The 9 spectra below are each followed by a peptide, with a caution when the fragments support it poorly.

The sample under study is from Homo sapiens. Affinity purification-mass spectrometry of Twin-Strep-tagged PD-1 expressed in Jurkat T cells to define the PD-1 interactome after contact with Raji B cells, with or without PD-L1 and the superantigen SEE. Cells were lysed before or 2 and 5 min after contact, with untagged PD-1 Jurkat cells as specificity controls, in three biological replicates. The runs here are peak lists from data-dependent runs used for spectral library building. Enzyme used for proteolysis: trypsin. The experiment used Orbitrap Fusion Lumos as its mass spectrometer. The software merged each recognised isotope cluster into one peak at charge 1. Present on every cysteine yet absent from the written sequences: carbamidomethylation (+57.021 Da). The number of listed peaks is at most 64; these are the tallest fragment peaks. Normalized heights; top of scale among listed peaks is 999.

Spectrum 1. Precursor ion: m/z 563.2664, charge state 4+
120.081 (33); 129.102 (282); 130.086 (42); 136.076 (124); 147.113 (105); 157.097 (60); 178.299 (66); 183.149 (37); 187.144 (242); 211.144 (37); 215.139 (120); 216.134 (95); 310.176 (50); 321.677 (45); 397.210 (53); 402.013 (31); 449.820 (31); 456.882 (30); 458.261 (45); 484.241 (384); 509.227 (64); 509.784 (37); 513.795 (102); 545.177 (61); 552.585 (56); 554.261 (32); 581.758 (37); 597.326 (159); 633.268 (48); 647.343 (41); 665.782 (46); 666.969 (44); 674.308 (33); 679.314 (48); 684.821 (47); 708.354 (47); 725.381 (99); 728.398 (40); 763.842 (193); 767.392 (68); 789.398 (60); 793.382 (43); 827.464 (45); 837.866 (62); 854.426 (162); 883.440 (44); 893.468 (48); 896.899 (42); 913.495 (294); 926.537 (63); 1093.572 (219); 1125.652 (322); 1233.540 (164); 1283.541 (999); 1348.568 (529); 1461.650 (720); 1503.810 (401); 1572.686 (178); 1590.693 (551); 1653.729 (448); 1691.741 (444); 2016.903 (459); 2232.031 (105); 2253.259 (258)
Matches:
- SKELTTEIDNNIEQISSYK with a calcium ion in place of two protons (+37.947 Da) (unlocalised) (0.90)
Fragment annotation: 129.10 = y1-18, 130.09 = y1-17, 136.08 = Imm-Y, 147.11 = y1, 187.14 = int. LT-28, 215.14 = int. LT, 216.13 = b2, 310.18 = y2, 321.68 = b6-18^2+, 397.21 = y3, 458.26 = b4, 484.24 = y4, 597.33 = y5, 633.27 = b11-18^2+, 665.78 = y11-18^2+, 708.35 = y6-17, 725.38 = y6, 789.40 = b7, 837.87 = y14-17^2+, 854.43 = y7, 896.90 = y15^2+, 1283.54 = b11, 1348.57 = y11, 1461.65 = y12, 1572.69 = y13-18, 1590.69 = y13, 1653.73 = b14, 1691.74 = y14, 2016.90 = y17-18

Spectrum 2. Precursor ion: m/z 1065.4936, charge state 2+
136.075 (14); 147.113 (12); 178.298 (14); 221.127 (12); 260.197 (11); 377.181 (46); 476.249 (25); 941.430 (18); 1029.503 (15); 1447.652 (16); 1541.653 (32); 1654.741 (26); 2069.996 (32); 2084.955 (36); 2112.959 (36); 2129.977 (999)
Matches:
- TFQVLGNLYSEGDCTYLK + a sodium ion in place of a proton (+21.982 Da) (site open) (0.40)
Fragment annotation: 136.08 = Imm-Y, 147.11 = y1, 221.13 = a2, 260.20 = y2, 377.18 = b3, 476.25 = b4, 941.43 = y16^2+, 1541.65 = y13, 1654.74 = y14, 2129.98 = precursor

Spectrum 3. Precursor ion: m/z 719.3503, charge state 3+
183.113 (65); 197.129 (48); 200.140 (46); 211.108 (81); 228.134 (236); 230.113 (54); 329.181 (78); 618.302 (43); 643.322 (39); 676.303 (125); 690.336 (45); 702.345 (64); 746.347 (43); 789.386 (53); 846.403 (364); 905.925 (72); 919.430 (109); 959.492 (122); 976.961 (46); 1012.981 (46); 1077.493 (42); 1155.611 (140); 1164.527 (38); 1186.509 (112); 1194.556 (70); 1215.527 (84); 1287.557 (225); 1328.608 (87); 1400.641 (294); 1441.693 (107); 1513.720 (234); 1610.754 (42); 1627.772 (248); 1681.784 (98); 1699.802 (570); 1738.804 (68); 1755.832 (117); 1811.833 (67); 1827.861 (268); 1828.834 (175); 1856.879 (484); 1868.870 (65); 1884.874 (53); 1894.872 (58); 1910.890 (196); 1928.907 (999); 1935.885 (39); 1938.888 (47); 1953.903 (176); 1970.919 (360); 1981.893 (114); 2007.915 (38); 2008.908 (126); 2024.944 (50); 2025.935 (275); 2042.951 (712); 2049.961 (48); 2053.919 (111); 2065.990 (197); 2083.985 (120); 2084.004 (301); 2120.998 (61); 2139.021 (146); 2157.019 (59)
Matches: unknown

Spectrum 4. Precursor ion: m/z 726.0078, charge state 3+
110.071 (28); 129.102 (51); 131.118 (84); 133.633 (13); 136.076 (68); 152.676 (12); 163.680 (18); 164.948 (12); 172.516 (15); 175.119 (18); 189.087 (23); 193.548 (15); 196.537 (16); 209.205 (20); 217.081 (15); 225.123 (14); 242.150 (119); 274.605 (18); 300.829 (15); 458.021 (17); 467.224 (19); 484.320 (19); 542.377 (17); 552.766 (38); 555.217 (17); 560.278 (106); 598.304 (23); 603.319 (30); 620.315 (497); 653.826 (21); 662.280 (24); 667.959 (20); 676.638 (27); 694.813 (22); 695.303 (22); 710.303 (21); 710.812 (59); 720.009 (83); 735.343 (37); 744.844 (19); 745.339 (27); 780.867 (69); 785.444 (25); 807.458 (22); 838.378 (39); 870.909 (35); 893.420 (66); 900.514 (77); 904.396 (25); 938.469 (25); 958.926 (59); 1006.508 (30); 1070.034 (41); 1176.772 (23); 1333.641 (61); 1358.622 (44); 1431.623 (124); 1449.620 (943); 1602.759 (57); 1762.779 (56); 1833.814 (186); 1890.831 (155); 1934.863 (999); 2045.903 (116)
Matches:
- LQTASDESYKDPTNIQLSK plus a calcium ion in place of two protons (+37.947 Da), site not determined (0.40)
Fragment annotation: 129.10 = y1-18, 136.08 = Imm-Y, 225.12 = b2-17, 242.15 = b2, 720.01 = precursor-18^3+, 745.34 = b7, 780.87 = y13^2+, 785.44 = y7-18, 838.38 = y14^2+, 900.51 = y8, 958.93 = y17-18^2+, 1762.78 = y15, 1833.81 = y16, 1934.86 = y17, 2045.90 = y18-17

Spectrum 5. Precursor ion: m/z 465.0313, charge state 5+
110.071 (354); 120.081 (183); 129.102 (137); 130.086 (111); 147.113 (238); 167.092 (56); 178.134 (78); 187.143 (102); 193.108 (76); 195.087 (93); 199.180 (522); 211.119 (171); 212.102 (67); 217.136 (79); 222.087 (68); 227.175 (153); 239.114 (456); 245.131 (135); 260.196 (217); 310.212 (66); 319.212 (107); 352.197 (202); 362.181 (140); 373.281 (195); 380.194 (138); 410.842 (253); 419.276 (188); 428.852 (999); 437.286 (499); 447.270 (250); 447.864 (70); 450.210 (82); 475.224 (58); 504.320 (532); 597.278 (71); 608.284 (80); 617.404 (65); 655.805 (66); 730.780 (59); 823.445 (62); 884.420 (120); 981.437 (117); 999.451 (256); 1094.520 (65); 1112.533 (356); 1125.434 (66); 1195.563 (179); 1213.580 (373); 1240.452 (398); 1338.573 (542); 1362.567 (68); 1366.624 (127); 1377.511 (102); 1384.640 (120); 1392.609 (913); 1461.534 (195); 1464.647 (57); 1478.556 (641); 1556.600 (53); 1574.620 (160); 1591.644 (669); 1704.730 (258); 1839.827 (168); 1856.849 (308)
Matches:
- IITHPNFNGNTLDNDIMLIK + a calcium ion in place of two protons (+37.947 Da) (site open) (0.90)
Fragment annotation: 110.07 = Imm-H, 120.08 = Imm-F, 129.10 = y1-18, 130.09 = y1-17, 147.11 = y1, 187.14 = y3^2+, 199.18 = a2, 227.18 = b2, 260.20 = y2, 310.21 = b3-18, 352.20 = int. ITH, 373.28 = y3, 447.27 = b4-18, 450.21 = int. THPN, 504.32 = y4, 617.40 = y5, 655.81 = y11-17^2+, 823.45 = b7, 981.44 = y8-18, 999.45 = y8, 1094.52 = y9-18, 1112.53 = y9, 1195.56 = y10-18, 1213.58 = y10, 1366.62 = y12-18, 1384.64 = y12, 1704.73 = b15, 1839.83 = y16-17, 1856.85 = y16

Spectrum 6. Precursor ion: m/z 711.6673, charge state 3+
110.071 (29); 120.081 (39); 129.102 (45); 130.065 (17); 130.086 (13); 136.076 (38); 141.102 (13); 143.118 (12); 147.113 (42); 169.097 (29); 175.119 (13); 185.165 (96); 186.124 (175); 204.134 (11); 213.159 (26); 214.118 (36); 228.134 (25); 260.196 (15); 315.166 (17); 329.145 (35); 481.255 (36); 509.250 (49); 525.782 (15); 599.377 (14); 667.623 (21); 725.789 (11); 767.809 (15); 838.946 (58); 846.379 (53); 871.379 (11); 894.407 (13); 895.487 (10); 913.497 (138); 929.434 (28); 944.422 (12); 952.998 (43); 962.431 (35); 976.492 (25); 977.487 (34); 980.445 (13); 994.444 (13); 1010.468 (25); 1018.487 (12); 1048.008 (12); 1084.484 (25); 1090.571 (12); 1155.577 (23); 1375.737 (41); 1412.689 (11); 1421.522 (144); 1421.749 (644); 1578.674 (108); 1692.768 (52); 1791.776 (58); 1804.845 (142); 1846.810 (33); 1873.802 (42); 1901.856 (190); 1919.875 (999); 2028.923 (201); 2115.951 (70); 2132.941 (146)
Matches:
- NVDLLSDMVQEHDEPILK, carrying a calcium ion in place of two protons (+37.947 Da) at an undetermined site (0.40)
Fragment annotation: 110.07 = Imm-H, 129.10 = y1-18, 130.09 = y1-17, 147.11 = y1, 186.12 = a2, 214.12 = b2, 228.13 = int. VQ, 260.20 = y2, 329.15 = b3, 599.38 = y5, 767.81 = b13^2+, 846.38 = y14^2+, 871.38 = b8-17, 894.41 = y15-17^2+, 1578.67 = y13, 1804.85 = y15, 1873.80 = b16, 1901.86 = y16-18, 1919.88 = y16

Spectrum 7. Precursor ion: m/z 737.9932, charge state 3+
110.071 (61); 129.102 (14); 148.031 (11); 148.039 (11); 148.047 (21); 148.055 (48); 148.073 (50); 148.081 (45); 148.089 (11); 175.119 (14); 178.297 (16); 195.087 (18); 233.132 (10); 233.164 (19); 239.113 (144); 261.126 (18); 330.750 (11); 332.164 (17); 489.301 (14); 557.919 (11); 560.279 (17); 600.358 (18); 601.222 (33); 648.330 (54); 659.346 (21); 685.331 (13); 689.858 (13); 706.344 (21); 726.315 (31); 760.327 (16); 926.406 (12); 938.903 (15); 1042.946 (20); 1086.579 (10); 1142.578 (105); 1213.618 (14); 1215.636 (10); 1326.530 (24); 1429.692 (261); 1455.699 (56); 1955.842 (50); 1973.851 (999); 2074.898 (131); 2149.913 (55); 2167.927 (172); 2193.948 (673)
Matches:
- HTPLVEFEEEESDKRESE, carrying a sodium ion in place of a proton (+21.982 Da) at an undetermined site (0.40)
Fragment annotation: 110.07 = Imm-H, 239.11 = b2, 648.33 = y5, 938.90 = y15^2+, 1955.84 = y16-18, 1973.85 = y16, 2074.90 = y17

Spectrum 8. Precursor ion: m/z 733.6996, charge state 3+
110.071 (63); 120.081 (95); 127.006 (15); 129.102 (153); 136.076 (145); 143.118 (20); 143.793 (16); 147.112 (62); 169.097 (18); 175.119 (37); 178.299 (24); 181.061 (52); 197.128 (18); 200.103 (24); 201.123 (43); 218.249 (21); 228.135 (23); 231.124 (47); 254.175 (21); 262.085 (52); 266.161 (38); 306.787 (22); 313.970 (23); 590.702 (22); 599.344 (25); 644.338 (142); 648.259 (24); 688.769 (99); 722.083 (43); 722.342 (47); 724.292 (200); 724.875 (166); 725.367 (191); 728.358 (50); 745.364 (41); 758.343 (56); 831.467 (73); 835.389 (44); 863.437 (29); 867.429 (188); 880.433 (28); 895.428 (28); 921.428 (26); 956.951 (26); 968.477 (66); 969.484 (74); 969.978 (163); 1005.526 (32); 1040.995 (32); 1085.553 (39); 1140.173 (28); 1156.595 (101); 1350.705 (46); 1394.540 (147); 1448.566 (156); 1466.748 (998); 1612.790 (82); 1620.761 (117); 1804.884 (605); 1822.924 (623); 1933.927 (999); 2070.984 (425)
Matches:
- KHEALMSDLSAYGSSIQALR with a sodium ion in place of a proton (+21.982 Da) (unlocalised) (0.40)
Fragment annotation: 110.07 = Imm-H, 136.08 = Imm-Y, 175.12 = y1, 266.16 = b2, 745.36 = y14^2+, 831.47 = y8, 867.43 = y16^2+, 1620.76 = y15, 1804.88 = y17, 1933.93 = y18, 2070.98 = y19

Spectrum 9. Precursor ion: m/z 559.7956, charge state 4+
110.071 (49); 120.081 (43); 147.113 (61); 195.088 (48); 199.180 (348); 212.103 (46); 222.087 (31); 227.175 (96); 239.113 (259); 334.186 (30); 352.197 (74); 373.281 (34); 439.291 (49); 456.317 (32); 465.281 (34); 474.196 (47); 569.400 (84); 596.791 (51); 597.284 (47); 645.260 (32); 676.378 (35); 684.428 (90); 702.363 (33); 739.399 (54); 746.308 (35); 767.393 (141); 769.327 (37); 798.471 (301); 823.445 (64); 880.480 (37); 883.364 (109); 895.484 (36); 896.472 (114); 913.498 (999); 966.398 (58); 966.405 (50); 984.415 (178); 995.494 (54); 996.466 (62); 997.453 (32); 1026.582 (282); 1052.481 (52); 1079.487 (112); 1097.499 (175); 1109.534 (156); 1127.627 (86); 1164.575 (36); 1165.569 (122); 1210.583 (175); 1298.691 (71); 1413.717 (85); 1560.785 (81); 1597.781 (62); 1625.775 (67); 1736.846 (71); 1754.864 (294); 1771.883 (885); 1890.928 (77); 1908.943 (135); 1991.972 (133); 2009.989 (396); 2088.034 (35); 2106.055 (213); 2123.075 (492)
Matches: unassigned